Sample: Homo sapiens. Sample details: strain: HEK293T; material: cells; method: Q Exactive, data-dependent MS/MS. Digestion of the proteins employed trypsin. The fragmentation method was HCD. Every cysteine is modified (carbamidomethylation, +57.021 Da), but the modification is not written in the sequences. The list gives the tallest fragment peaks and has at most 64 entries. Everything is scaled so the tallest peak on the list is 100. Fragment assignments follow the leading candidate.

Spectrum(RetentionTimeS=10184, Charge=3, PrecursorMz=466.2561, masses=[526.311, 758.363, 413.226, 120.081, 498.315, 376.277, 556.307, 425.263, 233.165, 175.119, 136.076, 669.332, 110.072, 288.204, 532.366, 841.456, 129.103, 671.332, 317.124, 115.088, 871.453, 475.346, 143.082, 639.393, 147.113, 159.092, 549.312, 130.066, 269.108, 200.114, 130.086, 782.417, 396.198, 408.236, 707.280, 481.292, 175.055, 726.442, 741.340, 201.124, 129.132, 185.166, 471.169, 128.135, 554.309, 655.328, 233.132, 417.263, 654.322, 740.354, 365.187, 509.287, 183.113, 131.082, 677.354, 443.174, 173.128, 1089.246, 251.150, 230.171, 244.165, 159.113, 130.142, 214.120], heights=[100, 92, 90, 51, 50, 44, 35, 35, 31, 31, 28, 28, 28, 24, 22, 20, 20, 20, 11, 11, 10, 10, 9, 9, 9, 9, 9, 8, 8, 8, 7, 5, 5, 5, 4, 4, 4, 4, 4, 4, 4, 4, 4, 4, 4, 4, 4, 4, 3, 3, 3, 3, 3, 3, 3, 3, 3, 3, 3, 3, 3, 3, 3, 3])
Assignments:
175.119 → y1
288.204 → y2
425.263 → y3
556.307 → y4
671.332 → y5
758.363 → y6
871.453 → y7
200.114 → b1
413.226 → b3
526.311 → b4
639.393 → b5
841.456 → b7
408.236 → y3-NH3
740.354 → y6-H2O
741.340 → y6-NH3
396.198 → b3-NH3
509.287 → b4-NH3
498.315 → a4
173.128 → int(LS-CO)
183.113 → int(LS-H2O)
201.124 → int(LS)
214.120 → int(VN)
251.150 → int(HL)
269.108 → int(MH)
471.169 → int(SDMH)
110.072 → immonium H
Best candidate: (carb)-RVNILSDMHLR
How sure: high, 99%
Molecular formula: C58H101N21O17S
Matched intensity: 61%
Backbone bonds with an ion: 9 of 10
Protein: RNA-binding protein FXR1 (FXR1, P51114)
Location: 180-190
Neutral mass: 1395.746 Da